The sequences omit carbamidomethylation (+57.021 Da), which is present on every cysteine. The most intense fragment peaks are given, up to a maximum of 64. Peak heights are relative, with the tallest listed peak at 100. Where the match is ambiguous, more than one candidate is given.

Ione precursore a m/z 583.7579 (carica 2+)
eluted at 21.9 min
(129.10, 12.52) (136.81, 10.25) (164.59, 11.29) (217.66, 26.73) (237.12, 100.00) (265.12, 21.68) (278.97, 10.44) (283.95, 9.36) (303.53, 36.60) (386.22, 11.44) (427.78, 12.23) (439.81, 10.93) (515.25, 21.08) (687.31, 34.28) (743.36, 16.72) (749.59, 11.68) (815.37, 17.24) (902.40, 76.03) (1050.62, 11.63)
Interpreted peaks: [(386.22, "y3+ +PNR"), (515.25, "y4+ +E"), (687.31, "y6+ +GD"), (815.37, "y7+ +Q"), (902.40, "y8+ +S"), (265.12, "b2+ +TY"), (237.12, "a2+")]
Proposed peptide: TYSQGDEPNR (prob. 99%)
PTMs: none
Formula: C47H71N15O20
Theoretical neutral mass: 1165.5000 Da
Explained intensity: 61%
Order not shown by the fragments: T1-Y2, G5-D6, P8-R10

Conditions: The sample is from Cohnella sp. Conditions of this sample: strain: 56 VKM B-36720; genome: JAZDQE000000000; material: culture supernatant (secretome); extract: in-gel tryptic digest. Proteins were cut into peptides with trypsin. The peptide ions were fragmented by HCD; the mass spectrometer was Q Exactive HF.